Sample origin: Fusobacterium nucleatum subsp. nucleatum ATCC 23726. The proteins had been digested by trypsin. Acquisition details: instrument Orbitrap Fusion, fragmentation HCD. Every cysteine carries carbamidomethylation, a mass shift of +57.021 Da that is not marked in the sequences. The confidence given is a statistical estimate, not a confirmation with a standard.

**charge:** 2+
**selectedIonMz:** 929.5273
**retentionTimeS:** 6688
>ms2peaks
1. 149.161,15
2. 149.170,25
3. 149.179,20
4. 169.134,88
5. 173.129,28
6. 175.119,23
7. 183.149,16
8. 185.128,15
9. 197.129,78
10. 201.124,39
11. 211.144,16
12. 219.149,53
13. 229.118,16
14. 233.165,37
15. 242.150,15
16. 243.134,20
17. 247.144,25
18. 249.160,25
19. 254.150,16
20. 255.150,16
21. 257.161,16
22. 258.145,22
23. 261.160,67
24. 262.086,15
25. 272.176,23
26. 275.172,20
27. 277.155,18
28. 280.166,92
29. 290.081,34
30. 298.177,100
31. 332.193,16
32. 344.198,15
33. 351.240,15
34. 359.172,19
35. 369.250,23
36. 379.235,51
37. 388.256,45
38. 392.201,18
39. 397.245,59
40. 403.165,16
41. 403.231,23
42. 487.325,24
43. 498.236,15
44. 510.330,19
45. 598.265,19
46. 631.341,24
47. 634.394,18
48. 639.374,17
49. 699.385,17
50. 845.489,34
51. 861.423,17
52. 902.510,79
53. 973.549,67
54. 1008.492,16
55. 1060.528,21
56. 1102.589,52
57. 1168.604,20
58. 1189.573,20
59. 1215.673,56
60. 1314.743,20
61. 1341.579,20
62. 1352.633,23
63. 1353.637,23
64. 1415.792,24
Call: no confident match